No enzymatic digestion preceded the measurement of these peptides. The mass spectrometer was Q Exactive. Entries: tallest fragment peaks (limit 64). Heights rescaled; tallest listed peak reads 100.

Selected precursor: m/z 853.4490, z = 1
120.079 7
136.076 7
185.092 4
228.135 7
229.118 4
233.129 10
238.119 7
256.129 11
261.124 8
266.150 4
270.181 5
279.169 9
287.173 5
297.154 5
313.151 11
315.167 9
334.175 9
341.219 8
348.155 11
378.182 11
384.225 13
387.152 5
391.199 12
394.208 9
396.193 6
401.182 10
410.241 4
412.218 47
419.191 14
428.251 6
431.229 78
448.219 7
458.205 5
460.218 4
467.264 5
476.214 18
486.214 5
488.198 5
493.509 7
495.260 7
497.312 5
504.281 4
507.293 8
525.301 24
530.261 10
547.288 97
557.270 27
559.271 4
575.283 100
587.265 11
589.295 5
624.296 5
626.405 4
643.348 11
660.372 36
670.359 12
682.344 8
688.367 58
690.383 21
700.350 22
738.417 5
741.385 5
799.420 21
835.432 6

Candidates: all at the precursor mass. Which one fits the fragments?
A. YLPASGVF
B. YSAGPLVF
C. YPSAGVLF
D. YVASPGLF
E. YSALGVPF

Select C (YPSAGVLF).

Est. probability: 99%
Marked peaks: imm(F) 120.079 | imm(Y) 136.076 | internal AGV 228.135 | a2 233.129 | internal PSA-H2O 238.119 | internal PSA 256.129 | b2 261.124 | internal GVL 270.181 | y2 279.169 | internal PSAG 313.151 | internal SAGV 315.167 | internal AGVL 341.219 | b3 348.155 | a4 391.199 | b4-H2O 401.182 | internal PSAGV 412.218 | b4 419.191 | a5 448.219 | b5-H2O 458.205 | b5 476.214 | internal PSAGVL 525.301 | a6 547.288 | b6-H2O 557.270 | b6 575.283 | a7 660.372 | b7-H2O 670.359 | b7 688.367 | y7 690.383 | parent-H2O 835.432